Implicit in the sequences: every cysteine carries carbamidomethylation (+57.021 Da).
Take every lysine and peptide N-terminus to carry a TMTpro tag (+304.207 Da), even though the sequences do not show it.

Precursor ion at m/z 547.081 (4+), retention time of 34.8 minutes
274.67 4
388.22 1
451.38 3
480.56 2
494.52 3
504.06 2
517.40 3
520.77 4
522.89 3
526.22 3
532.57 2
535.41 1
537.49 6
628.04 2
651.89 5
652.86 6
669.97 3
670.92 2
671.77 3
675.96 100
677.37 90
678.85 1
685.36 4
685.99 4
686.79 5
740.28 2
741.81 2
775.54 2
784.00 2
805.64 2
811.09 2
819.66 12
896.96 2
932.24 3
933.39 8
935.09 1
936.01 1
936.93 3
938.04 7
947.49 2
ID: GKGNRPGYAGAPK (90%)
Share of listed intensity explained: 7%
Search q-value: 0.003
Source protein: Lupus La protein homolog (Ssb, P32067)
Residues the ladder does not order: G1-A11
Annotated peaks: 451.38 (y1), 274.67 (y2^2), 819.66 (b11^2), 947.49 (b4-H2O)

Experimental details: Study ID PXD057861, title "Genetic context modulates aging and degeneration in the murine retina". Species sampled: Mus musculus. The sample: material: retina; mixed conditions: nine mouse strains at 4, 12 and 18 months, both sexes, plus pooled carrier channel. The proteins were cleaved with trypsin. Fragmentation by CID; spectra measured on Orbitrap Eclipse. Fragment tolerance: 0.5 m/z.